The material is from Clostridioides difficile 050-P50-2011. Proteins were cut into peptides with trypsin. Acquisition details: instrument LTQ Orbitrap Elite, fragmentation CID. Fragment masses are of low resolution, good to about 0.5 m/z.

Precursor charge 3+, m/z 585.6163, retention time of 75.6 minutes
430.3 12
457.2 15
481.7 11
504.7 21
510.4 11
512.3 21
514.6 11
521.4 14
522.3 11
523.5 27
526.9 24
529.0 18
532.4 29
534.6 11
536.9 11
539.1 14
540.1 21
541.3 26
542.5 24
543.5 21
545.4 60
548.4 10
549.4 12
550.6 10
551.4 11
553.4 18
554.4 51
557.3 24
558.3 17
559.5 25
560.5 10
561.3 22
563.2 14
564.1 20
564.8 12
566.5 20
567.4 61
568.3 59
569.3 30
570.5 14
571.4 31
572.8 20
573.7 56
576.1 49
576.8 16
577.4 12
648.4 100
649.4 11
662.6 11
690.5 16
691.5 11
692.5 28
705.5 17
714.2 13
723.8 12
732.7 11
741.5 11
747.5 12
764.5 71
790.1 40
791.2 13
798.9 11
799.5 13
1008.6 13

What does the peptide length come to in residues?
It contains 16 residues.

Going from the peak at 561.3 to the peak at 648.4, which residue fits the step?
Peak-to-peak difference 87.1; matches serine (S), residue mass 87.0.

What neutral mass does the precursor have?
Take the m/z, subtract 1.00728, multiply what remains by 3, and you get 1753.827 Da.

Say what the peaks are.
648.4 = y6; 545.4 = b10-H2O 2+; 554.4 = b10 2+; 532.4 = y10 2+; 692.5 = b6; 561.3 = y5; 1008.6 = b9; 747.5 = y7; 662.6 = y12 2+; 649.4 = y6 iso1; 741.5 = b14 2+; 798.9 = y14 2+

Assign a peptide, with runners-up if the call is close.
{"SAWSFITNTVSDGDVR": "confident"}

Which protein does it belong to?
Calcium-binding adhesion protein (SAMEA1402366_02554, A0AB74R5D0), residues 1603 to 1618; number of other genes with the same peptide: 5.

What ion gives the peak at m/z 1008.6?
m/z 1008.6 is due to b9, that is, the first 9 residues (SAWSFITNT), charge 1+.

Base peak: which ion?
The signal at m/z 648.4 corresponds to y6, namely the last 6 residues (SDGDVR), charge 1+.